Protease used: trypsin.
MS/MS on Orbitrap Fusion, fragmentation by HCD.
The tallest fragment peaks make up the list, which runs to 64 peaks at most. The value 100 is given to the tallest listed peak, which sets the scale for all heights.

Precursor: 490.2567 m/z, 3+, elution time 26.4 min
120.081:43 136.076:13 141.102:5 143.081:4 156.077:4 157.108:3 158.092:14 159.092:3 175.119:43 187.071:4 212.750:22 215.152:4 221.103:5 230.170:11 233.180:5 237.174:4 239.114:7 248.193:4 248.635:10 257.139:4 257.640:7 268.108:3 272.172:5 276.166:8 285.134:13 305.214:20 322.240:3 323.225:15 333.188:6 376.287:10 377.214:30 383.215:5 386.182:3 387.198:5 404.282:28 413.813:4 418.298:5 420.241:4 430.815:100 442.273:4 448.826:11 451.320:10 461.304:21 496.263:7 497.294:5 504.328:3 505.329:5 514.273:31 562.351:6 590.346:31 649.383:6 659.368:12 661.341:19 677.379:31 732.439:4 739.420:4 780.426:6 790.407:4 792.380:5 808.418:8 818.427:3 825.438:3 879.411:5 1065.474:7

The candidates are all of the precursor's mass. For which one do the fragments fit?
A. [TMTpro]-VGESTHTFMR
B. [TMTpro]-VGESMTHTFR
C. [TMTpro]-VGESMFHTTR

The answer is [TMTpro]-VGESMFHTTR, option C.

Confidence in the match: 99%
Fragment annotation:
175.119 y1 +R
276.166 y2 +T
377.214 y3 +T
514.273 y4 +H
257.640 y4^2
661.341 y5 +F
792.380 y6 +M
879.411 y7 +S
1065.474 y9 +GE
404.282 b1 +[TMTpro]-V
461.304 b2 +G
590.346 b3 +E
677.379 b4 +S
808.418 b5 +M
157.108 y1-H2O
158.092 y1-NH3
496.263 y4-H2O
248.635 y4-H2O^2
659.368 b4-H2O
790.407 b5-H2O
376.287 a1
562.351 a3
649.383 a4
780.426 a5
187.071 internal-GE
221.103 internal-HT-H2O
239.114 internal-HT
257.139 internal-FH-CO
285.134 internal-FH
386.182 internal-FHT
120.081 imm(F)
305.214 whole tag